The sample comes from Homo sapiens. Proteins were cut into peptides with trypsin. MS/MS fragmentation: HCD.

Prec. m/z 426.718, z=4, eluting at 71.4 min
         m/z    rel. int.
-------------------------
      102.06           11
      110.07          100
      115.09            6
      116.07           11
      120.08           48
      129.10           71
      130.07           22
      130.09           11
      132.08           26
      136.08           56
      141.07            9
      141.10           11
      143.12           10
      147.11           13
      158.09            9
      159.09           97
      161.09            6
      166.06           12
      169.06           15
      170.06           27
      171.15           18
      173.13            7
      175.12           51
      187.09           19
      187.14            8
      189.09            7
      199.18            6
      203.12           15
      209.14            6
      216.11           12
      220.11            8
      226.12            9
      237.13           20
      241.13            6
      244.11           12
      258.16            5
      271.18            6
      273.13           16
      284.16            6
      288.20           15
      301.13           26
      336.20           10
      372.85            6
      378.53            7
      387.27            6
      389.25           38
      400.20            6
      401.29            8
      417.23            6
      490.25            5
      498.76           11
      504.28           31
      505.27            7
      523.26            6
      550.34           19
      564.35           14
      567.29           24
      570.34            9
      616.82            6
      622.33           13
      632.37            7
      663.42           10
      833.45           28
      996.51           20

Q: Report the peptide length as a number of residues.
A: It contains 14 residues.

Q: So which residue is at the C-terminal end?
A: Arginine, symbol R.

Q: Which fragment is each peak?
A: 175.12 [y1], 288.20 [y2], 389.25 [y3], 504.28 [y4], 632.37 [y5], 833.45 [y7], 417.23 [y7++], 996.51 [y8], 498.76 [y8++], 567.29 [y9++], 378.53 [y9+++], 616.82 [y10++], 158.09 [y1-NH3], 271.18 [y2-NH3], 490.25 [y8-NH3++], 169.06 [b2-H2O], 102.06 [a1], 209.14 [VH-CO internal], 216.11 [GW-CO internal], 237.13 [VH internal], 244.11 [GW internal], 273.13 [HY-CO internal], 301.13 [HY internal], 336.20 [VVH internal], 400.20 [VHY internal], 110.07 [immonium H], 136.08 [immonium Y], 159.09 [immonium W]

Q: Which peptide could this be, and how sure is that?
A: EGWVVHYSNKDTLR - 99%

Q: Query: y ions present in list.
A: y1, y2, y3, y4, y5, y7, y8, y9 and y10.

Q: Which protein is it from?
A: Serine/threonine-protein kinase D2 (PRKD2, Q9BZL6), residues 401 to 414.